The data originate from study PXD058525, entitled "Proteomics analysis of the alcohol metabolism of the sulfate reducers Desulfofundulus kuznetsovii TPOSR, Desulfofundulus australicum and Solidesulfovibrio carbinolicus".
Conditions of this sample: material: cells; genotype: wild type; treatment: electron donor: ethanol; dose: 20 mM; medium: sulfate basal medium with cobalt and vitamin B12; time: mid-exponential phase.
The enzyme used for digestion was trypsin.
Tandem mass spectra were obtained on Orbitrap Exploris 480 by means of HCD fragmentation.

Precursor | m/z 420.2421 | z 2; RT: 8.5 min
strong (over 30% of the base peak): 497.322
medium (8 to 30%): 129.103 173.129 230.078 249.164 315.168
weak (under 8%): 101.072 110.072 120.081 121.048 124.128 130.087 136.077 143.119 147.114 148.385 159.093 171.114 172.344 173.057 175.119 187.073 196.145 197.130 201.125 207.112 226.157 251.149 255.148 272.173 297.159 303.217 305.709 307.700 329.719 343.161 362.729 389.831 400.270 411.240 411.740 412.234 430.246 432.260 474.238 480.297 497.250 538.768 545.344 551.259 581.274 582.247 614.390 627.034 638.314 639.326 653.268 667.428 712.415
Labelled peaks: {"internal GI-CO": 143.12, "internal GI": 171.11, "b2": 173.06, "y1": 175.12, "internal PK": 226.16, "b3": 230.08, "y4²⁺": 249.16, "y2-NH3": 255.15, "y2": 272.17, "y5²⁺": 305.71, "a4": 315.17, "b4": 343.16, "y7²⁺": 362.73, "y3": 400.27, "precursor-H2O²⁺": 411.24, "y4-NH3": 480.30, "y4": 497.32, "y6": 667.43}
Peptide: N[+0.9840]GGIPKPR
Certainty: very high, 99%
Theoretical neutral mass: 838.4661 Da
Precursor error: +4.2 ppm
Share of listed intensity explained: 63%
Cleavages seen: 7 of 7
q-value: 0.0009